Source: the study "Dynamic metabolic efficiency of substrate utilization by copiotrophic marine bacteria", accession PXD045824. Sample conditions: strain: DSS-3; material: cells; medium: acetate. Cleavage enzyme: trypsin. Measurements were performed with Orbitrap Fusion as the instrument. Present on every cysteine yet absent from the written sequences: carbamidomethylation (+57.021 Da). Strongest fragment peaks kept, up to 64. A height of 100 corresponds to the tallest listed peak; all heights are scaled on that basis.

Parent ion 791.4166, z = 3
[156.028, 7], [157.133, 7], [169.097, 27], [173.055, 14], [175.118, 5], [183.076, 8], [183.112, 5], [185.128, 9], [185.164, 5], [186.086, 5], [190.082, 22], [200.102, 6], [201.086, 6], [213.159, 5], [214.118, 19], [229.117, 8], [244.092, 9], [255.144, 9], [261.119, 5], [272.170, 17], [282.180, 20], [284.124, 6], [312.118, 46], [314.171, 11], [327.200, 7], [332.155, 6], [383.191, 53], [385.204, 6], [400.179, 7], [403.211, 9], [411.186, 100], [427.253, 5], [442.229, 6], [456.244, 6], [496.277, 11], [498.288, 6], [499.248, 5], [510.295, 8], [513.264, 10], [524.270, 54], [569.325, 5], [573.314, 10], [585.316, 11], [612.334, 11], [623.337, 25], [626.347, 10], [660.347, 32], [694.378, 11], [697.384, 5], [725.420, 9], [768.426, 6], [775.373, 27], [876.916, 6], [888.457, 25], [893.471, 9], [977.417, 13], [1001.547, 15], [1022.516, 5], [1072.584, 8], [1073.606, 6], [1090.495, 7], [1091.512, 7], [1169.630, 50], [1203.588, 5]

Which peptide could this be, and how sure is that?
VNIEGGEYDLLPALLDSGLMPR
Chance of being right: 90%
Lower-ranked matches: none

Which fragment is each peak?
1169.630 y11
660.347 y6
775.373 y7
888.457 y8
282.180 internal-LPA
214.118 b2
272.170 y2
1001.547 y9
977.417 b9
585.316 y11^2+
573.314 y5
513.264 b5
403.211 y3
244.092 internal-EGG
255.144 y2-NH3
1072.584 y10
1090.495 b10
327.200 b3
456.244 b4
175.118 y1
1203.588 b11

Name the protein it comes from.
Methyltransferase, FkbM family (SPO3384, Q5LN28, Ruegeria pomeroyi), residues 151 to 172.

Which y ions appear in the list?
y1, y2, y3, y5, y6, y7, y8, y9, y10 and y11.

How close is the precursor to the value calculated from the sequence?
theoretical_mz=791.4104; error=+7.8 ppm.

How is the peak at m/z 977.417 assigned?
Peak m/z 977.417 -> b9: the first 9 residues (VNIEGGEYD), charge 1+.